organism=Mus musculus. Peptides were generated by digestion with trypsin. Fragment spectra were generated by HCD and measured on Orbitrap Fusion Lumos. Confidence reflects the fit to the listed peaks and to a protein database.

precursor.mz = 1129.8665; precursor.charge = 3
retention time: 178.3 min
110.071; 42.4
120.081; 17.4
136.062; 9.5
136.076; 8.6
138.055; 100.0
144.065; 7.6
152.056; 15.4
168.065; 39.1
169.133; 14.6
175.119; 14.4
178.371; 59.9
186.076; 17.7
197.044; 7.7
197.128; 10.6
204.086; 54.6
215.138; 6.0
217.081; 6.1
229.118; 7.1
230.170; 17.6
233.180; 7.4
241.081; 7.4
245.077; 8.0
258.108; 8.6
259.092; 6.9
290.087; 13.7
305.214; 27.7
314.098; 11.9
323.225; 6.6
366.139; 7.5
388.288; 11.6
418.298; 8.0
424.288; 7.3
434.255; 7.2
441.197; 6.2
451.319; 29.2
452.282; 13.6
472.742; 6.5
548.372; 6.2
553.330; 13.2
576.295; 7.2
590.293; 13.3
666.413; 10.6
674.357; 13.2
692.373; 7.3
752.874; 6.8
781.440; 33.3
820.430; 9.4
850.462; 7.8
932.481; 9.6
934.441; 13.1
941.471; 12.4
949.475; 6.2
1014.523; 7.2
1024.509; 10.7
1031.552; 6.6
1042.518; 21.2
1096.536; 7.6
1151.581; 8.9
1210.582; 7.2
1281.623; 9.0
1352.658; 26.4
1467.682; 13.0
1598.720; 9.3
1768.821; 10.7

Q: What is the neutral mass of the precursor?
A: The expression (m/z − 1.00728) × 3 evaluates to 3386.578 Da.

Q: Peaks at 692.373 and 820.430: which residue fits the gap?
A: Delta = 128.057; match: glutamine (Q) (residue mass 128.059).

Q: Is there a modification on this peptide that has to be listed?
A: Yes. The peptide carries the following: a TMTpro tag on the N-terminus and carbamidomethylation on C5.

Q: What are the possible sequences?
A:
- [TMTpro]-FTLDC[Carbamidomethyl]THPVEDGIMDAANFEQFLQER - near certain

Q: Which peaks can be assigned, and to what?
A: 175.12: y1+; 692.37: y5+; 820.43: y6+; 949.48: y7+; 1096.54: y8+; 1210.58: y9+; 1281.62: y10+; 1352.66: y11+; 1467.68: y12+; 1598.72: y13+; 1768.82: y15+; 452.28: b1+; 553.33: b2+; 666.41: b3+; 781.44: b4+; 941.47: b5+; 1042.52: b6+; 590.29: b7++; 752.87: b10++; 674.36: y5-H2O+; 1024.51: b6-H2O+; 424.29: a1+; 1014.52: a6+; 258.11: internal-DAA; 441.20: internal-PVED; 110.07: H immonium; 120.08: F immonium; 305.21: cleaved tag

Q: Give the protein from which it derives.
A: Large ribosomal subunit protein eL22 (Rpl22, P67984), residues 21 to 46.